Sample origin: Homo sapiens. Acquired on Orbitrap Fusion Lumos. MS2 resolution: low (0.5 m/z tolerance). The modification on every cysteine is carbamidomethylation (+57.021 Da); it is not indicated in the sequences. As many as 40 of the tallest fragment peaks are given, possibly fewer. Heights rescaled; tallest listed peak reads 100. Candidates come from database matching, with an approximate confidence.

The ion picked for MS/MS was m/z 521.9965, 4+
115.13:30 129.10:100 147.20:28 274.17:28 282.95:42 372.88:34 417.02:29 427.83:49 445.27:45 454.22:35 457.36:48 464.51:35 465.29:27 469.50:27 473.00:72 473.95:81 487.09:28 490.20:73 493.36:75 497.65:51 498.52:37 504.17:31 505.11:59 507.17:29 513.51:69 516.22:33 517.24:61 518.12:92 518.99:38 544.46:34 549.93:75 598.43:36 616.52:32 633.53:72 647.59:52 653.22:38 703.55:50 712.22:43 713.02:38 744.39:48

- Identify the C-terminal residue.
  Lysine, written K.

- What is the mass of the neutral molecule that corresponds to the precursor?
  Take the m/z, subtract 1.00728, multiply what remains by 4, and you get 2083.957 Da.

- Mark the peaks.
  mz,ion
147.20,y1 +K
744.39,y6
549.93,y9 2+ +PEQ
633.53,y10 2+ +S[+79.9663]
544.46,y13 3+ +HEV
653.22,y16 3+ +TQP
129.10,y1-H2O
445.27,b8-H3PO4 2+
497.65,precursor-H3PO4 4+

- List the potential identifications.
  KTQPHEVS[+79.9663]PEQPKDQEK - good / KT[+79.9663]QPHEVSPEQPKDQEK - speculative
Same sequence; the site is what is uncertain.

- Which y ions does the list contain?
  y1, y6, y9, y10, y13 and y16.

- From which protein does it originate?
  Protein piccolo (PCLO, Q9Y6V0), residues 1435 to 1451.

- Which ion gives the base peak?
  The peak at m/z 129.10 comes from y1-H2O, that is, the last residue (K), charge 1+ after loss of water.

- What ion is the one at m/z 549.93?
  m/z 549.93 = y9 2+; the last 9 residues (PEQPKDQEK), charge 2+.